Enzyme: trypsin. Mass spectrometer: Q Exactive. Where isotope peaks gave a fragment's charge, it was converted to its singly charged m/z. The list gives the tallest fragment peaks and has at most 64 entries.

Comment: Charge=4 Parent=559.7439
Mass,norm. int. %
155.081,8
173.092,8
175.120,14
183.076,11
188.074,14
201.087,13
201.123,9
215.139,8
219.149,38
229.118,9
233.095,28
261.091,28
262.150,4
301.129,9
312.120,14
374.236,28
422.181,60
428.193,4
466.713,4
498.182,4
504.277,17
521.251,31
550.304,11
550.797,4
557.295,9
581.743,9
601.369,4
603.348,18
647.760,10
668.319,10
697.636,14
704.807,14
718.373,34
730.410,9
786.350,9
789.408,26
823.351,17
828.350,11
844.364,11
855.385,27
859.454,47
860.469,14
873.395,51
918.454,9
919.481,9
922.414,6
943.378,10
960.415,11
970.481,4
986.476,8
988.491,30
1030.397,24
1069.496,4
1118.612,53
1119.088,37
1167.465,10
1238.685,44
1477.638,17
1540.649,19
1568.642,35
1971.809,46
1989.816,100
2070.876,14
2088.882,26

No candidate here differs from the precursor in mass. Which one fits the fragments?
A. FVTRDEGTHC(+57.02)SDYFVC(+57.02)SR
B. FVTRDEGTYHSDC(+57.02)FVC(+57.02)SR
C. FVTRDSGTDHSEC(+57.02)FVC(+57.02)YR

Option B, FVTRDEGTYHSDC(+57.02)FVC(+57.02)SR. Count the b and y ions that match: 8 for A, 14 for B and 3 for C.

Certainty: 99%
Peak annotations:
ion	m/z
y1	175.120
a2	219.149
y2	262.150
y3	422.181
y4	521.251
y5	668.319
b12^2	704.807
y6	828.350
y7	943.378
y8	1030.397
b9	1069.496
y9	1167.465
a13	1540.649
b13	1568.642
y16-H2O	1971.809
y16	1989.816
y17-H2O	2070.876
y17	2088.882